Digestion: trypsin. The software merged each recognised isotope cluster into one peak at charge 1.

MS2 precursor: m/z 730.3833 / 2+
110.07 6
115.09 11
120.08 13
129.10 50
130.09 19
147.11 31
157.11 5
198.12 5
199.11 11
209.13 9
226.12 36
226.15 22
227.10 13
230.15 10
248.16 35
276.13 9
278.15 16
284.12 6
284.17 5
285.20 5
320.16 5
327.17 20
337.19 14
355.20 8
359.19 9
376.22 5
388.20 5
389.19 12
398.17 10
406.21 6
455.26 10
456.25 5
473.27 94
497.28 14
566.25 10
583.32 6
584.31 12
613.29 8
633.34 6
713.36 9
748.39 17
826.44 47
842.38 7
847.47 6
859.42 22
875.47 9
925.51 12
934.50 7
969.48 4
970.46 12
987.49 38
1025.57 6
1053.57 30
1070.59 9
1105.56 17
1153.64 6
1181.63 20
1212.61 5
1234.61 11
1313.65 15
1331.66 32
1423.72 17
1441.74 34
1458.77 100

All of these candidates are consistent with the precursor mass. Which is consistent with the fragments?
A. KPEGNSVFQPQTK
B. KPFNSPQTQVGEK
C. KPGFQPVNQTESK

It's A: KPEGNSVFQPQTK.

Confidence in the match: 0.99
Marked peaks:
120.08	imm F
129.10	y1-H2O
130.09	y1-NH3
147.11	y1
198.12	internal QP-CO
199.11	internal PE-CO
209.13	b2-NH3
226.12	internal QP
226.15	b2
227.10	internal PE
230.15	y2-H2O
248.16	y2
276.13	internal FQ
284.12	internal PEG
327.17	internal PQT
337.19	b3-H2O
355.20	b3
359.19	y3-NH3
376.22	y3
398.17	internal PEGN
455.26	y4-H2O
473.27	y4
583.32	y5-H2O
584.31	y5-NH3
613.29	b6
748.39	y6
847.47	y7
859.42	b8
934.50	y8
969.48	b9-H2O
970.46	b9-NH3
987.49	b9
1105.56	y10
1212.61	b11
1234.61	y11
1313.65	b12
1331.66	y12